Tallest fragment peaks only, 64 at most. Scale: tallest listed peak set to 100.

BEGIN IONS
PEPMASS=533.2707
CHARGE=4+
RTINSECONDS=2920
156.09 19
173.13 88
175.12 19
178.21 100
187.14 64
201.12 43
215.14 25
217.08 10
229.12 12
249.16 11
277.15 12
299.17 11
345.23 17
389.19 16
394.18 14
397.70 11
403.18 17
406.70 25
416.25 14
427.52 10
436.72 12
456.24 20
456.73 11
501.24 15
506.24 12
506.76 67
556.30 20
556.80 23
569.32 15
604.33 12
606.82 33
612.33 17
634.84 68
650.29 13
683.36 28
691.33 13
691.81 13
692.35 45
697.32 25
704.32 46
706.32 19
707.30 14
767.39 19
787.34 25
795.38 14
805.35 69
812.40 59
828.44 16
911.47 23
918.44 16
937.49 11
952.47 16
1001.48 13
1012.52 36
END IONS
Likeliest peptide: M[+15.9949]RPSTDTITVTVENSHGLR (prob. 99%)
Calculated monoisotopic mass: 2129.0535 Da | Precursor error: +0.1 ppm | Explained intensity: 57% | Precursor neutral mass: 2129.054 Da
Identified fragments: 173.13 -> int. TV-CO, 805.35 -> b7, 506.76 -> y9²⁺, 187.14 -> int. TI-CO, 812.40 -> y7, 201.12 -> int. TV, 1012.52 -> y9, 606.82 -> y11²⁺, 683.36 -> y6, 406.70 -> y7²⁺, 215.14 -> int. TI, 787.34 -> b7-H2O, 556.80 -> y10²⁺ M+1, 911.47 -> y8, 456.24 -> y8²⁺, 556.30 -> y10²⁺, 175.12 -> y1, 345.23 -> y3, 403.18 -> b7²⁺, 918.44 -> b8, 501.24 -> b9-H2O²⁺, 569.32 -> y5, 795.38 -> y7-NH3, 394.18 -> b7-H2O²⁺, 1001.48 -> b9-H2O, 397.70 -> y7-H2O²⁺

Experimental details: Sample source (organism): Macaca mulatta. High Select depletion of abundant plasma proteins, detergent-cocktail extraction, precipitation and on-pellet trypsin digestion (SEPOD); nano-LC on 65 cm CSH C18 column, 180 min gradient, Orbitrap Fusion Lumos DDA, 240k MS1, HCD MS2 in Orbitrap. Sample details: material: depleted plasma; health: cortical injury of primary motor cortex; time: 14 days after injury (before second infusion). Cleavage enzyme: trypsin. Fragmentation: HCD; instrument: Orbitrap Fusion Lumos.